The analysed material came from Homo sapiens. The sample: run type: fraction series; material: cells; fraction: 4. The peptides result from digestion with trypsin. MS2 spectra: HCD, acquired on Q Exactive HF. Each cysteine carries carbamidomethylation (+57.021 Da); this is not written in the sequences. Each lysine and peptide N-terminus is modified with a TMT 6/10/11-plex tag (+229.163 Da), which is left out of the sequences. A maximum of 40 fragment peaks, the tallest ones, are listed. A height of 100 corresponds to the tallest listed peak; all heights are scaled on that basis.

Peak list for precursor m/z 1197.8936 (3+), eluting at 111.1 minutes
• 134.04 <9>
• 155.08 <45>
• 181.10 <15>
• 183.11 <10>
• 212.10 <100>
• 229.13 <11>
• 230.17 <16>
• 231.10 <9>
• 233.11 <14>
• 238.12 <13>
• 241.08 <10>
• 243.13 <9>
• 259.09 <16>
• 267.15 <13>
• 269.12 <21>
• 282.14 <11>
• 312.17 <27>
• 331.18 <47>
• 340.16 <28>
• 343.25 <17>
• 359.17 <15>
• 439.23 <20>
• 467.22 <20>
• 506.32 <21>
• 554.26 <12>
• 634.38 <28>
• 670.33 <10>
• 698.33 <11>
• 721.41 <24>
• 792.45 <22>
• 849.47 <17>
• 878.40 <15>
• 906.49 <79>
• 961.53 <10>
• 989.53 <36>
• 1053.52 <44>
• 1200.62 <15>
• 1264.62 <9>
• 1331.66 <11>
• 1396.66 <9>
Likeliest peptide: LYQSAGGM[+15.9949]PGGMPGGFPGGGAPPSGGASSGPTIEEVD, fairly confident
Modified residues: oxidation on M8 | Molecular formula: C151[13C]4H236N39[15N]O54S2 | Calculated monoisotopic mass: 3590.6497 Da | Matched intensity: 64% | Source protein: Heat shock cognate 71 kDa protein (HSPA8, P11142) | Position in protein: 610-646 | Observed mass: 3590.659 Da
Explained peaks:
134.04  y(1)
212.10  internal PGG
230.17  tag ion
233.11  y(2)
269.12  internal PGGG
282.14  internal PPS
340.16  internal PGGGA
343.25  b(1)
359.17  internal PGGF
467.22  internal PPSGGA
506.32  b(2)
634.38  b(3)
721.41  b(4)
792.45  b(5)
849.47  b(6)
906.49  b(7)
989.53  b(8)-CH4SO
1053.52  b(8)
1200.62  b(11)-CH4SO
1264.62  b(11)
1331.66  b(12)-CH4SO